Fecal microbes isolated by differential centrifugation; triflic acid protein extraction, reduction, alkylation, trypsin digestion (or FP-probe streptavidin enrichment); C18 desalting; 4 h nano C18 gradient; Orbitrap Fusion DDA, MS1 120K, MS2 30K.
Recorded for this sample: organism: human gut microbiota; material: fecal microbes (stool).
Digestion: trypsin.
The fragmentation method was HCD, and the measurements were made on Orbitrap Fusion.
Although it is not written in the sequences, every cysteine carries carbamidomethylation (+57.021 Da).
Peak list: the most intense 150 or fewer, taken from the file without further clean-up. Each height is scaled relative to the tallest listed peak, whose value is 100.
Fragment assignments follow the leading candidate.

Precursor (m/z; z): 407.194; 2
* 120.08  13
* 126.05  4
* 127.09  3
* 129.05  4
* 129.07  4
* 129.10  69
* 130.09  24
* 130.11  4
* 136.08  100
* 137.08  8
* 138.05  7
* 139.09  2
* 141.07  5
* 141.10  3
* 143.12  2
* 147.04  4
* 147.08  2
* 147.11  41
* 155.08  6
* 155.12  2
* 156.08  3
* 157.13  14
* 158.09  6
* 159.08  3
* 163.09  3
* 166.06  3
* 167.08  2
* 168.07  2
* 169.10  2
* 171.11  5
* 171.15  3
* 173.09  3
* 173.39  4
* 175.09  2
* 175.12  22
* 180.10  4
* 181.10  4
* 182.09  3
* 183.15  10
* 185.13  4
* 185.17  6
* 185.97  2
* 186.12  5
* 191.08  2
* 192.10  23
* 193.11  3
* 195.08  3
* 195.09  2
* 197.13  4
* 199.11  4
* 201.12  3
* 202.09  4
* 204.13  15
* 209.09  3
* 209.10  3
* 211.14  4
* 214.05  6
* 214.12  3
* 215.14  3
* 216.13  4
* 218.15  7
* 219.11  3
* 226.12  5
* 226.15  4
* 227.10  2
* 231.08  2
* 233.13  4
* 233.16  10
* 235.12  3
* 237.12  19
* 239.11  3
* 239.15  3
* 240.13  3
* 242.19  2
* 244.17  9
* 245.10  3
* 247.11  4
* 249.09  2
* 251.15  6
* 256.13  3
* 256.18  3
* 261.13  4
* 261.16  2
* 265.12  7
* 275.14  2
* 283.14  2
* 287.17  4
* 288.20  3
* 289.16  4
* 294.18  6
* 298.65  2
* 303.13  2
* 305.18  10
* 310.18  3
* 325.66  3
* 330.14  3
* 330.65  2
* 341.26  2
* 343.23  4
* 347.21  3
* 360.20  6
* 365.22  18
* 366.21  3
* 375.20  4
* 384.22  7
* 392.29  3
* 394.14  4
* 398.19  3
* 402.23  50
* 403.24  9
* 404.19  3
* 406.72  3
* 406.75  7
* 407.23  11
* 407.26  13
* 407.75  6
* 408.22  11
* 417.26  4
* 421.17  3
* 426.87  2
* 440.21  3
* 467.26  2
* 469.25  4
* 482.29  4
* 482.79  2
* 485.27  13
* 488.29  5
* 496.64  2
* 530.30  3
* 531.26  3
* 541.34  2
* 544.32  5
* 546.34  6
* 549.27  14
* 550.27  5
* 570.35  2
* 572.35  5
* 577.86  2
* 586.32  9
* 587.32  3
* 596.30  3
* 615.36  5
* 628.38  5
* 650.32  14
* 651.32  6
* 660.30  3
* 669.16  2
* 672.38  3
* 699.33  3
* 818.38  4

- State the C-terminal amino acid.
  Lysine, K.

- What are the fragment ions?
  147.11 y1 +K
204.13 y2 +G
305.18 y3 +T
402.23 y4 +P
549.27 y5 +M[+15.9949]
275.14 y5^2+
650.32 y6 +T
325.66 y6^2+
265.12 b2 +YT
129.10 y1-H2O
130.09 y1-NH3
186.12 y2-H2O
287.17 y3-H2O
384.22 y4-H2O
485.27 y5-CH4SO
531.26 y5-H2O
586.32 y6-CH4SO
247.11 b2-H2O
394.14 b3-H2O
237.12 a2
375.20 parent-CH4SO^2+
398.19 parent-H2O^2+
256.13 internal PTG
136.08 immonium Y
130.11 y1-H2O isotope
137.08 immonium Y isotope
403.24 y4 isotope
550.27 y5 isotope
651.32 y6 isotope

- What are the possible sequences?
  YTM[+15.9949]PTGK, probability 0.99

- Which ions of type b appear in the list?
  b2.